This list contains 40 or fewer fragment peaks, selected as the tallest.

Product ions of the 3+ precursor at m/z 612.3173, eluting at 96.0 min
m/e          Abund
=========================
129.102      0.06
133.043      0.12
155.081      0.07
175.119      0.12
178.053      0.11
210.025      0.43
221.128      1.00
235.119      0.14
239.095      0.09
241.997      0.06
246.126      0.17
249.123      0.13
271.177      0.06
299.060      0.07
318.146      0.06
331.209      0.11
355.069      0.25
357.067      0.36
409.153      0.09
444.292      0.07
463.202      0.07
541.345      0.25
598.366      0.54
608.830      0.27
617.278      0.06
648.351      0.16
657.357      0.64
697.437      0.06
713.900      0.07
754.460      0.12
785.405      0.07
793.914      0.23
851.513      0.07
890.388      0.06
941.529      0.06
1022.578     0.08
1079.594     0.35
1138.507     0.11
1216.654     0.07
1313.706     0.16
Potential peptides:
  TFC[+57.0215]IPHGGGGPGVGPIGVR: 99%
Modifications: carbamidomethylation on C3 | Monoisotopic mass: 1833.9308 Da | Share of listed intensity explained: 72% | Backbone bonds with an ion: 14 of 18 | Protein: Glycine dehydrogenase (decarboxylating) 1 (gcvP1, Q9I137) | Residues: 712-730 | Species: Pseudomonas aeruginosa | Order not fixed by the main ion series: T1-F2, G17-V18
Ion assignments:
mz,ion
221.128,a2
657.357,y15²⁺
598.366,y6
1079.594,y13
608.830,y14²⁺
541.345,y5
793.914,y17²⁺
1313.706,y15
235.119,int PH
249.123,b2
133.043,imm(C(cam))
754.460,y8
175.119,y1
1138.507,b12
331.209,y3
409.153,b3
1022.578,y12
444.292,y4
851.513,y9
713.900,y16²⁺
463.202,int PHGGGG
1216.654,y14
785.405,y17-NH3²⁺
155.081,int GP
271.177,y5²⁺
697.437,y7

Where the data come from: The biological material was derived from Pseudomonas aeruginosa PAO1. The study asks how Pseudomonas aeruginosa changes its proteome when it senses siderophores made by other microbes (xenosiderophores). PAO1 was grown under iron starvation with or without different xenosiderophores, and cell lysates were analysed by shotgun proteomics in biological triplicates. Recorded for this sample: strain: PAO1; material: cell lysate; medium: iron-starvation medium. Enzymatic digestion was performed using trypsin. Data were collected on Q Exactive.